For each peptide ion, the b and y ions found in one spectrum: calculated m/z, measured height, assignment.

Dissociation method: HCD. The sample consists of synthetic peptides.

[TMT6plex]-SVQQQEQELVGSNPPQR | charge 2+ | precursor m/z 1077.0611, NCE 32
175.119=21 [y1]
303.178=2 [y2]
317.202=62 [b1]
400.230=12 [y3]
416.271=47 [b2]
497.283=100 [y4]
544.329=54 [b3]
611.326=13 [y5]
672.388=38 [b4]
698.358=10 [y6]
755.379=46 [y7]
800.446=29 [b5]
854.448=23 [y8]
929.489=31 [b6]
967.532=30 [y9]
1057.548=20 [b7]
1096.575=17 [y10]
1186.590=41 [b8]
1224.633=28 [y11]
1299.674=27 [b9]
1353.676=24 [y12]
1398.743=19 [b10]
1455.764=5 [b11]
1481.734=20 [y13]
1542.796=4 [b12]
1609.793=16 [y14]
1656.839=11 [b13]
1737.851=14 [y15]
1836.920=7 [y16]
1979.003=5 [b16]

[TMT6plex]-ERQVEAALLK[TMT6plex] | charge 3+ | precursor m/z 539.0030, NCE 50
258.161=48 [b2^2]
322.190=27 [b3^2]
359.213=32 [b1]
371.724=12 [b4^2]
376.276=97 [y1]
436.245=100 [b5^2]
471.764=47 [b6^2]
489.360=74 [y2]
507.283=26 [b7^2]
515.314=62 [b2]
563.825=3 [b8^2]
602.444=19 [y3]
643.372=9 [b3]
673.481=10 [y4]
742.441=7 [b4]
744.518=7 [y5]
871.484=43 [b5]
873.561=3 [y6]
942.521=30 [b6]
1013.558=26 [b7]
1126.642=4 [b8]

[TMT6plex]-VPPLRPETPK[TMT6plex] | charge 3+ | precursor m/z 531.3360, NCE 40
237.168=4 [y2^2]
329.239=84 [b1]
376.276=33 [y1]
396.768=12 [b5^2]
400.739=2 [y5^2]
426.291=5 [b2]
445.295=1 [b6^2]
473.328=42 [y2]
478.790=1 [y6^2]
509.816=6 [b7^2]
523.344=6 [b3]
535.332=1 [y7^2]
560.340=1 [b8^2]
574.376=15 [y3]
583.858=10 [y8^2]
632.385=100 [y9^2]
636.428=7 [b4]
703.419=6 [y4]
800.472=34 [y5]
956.573=1 [y6]
1166.709=2 [y8]
1263.762=5 [y9]

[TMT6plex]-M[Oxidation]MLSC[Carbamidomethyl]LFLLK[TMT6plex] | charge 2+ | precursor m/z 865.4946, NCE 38
376.276=100 [y1]
489.360=58 [y2]
508.246=14 [b2]
602.444=34 [y3]
621.330=6 [b3]
708.362=6 [b4]
749.512=30 [y4]
862.596=15 [y5]
868.393=10 [b5]
981.477=10 [b6]
1022.627=15 [y6]
1109.659=22 [y7]
1128.545=10 [b7]
1222.743=10 [y8]
1241.629=6 [b8]
1354.714=4 [b9]

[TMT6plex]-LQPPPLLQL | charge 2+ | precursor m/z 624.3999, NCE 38
132.102=3 [y1]
260.160=7 [y2]
343.254=10 [b1]
373.245=1 [y3]
471.313=100 [b2]
568.366=10 [b3]
665.418=2 [b4]
680.434=2 [y6]
777.487=1 [y7]
875.555=30 [b6]
988.639=8 [b7]

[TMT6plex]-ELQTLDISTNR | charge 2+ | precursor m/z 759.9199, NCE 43
175.119=65 [y1]
289.162=10 [y2]
353.180=5 [y6^2]
359.213=100 [b1]
390.210=6 [y3]
472.297=36 [b2]
477.242=16 [y4]
590.326=82 [y5]
600.355=40 [b3]
701.403=24 [b4]
705.353=8 [y6]
814.487=5 [b5]
919.484=5 [y8]
929.514=34 [b6]

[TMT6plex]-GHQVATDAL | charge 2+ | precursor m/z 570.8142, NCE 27
132.102=1 [y1]
203.139=5 [y2]
318.166=2 [y3]
326.192=17 [b4^2]
361.711=24 [b5^2]
412.235=13 [b6^2]
419.214=3 [y4]
424.251=5 [b2]
469.748=100 [b7^2]
490.251=3 [y5]
505.267=55 [b8^2]
552.309=7 [b3]
651.378=10 [b4]
722.415=8 [b5]
823.462=2 [b6]
938.489=2 [b7]

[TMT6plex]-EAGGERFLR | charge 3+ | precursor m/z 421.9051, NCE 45
175.119=100 [y1]
288.203=22 [y2]
296.190=6 [y4^2]
359.213=78 [b1]
415.222=16 [b6^2]
417.733=3 [y7^2]
430.250=41 [b2]
435.271=36 [y3]
453.251=7 [y8^2]
487.271=39 [b3]
488.756=1 [b7^2]
544.293=31 [b4]
545.298=9 [b8^2]
673.335=13 [b5]
905.495=2 [y8]

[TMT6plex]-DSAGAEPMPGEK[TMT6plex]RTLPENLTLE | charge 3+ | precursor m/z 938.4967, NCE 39
148.060=17 [y1]
261.145=22 [y2]
345.197=72 [b1]
362.192=1 [y3]
432.229=36 [b2]
475.276=18 [y4]
503.266=31 [b3]
560.288=63 [b4]
631.325=74 [b5]
760.367=100 [b6]
771.956=2 [y11^2]
814.921=2 [b12^2]
815.415=4 [y7]
857.420=13 [b7]
913.515=4 [y14^2]
988.461=15 [b8]
1000.038=2 [b15^2]
1027.561=3 [y16^2]
1113.085=2 [b17^2]
1156.112=2 [y19^2]
1170.107=4 [b18^2]
1271.578=3 [b11]
1826.022=2 [y14]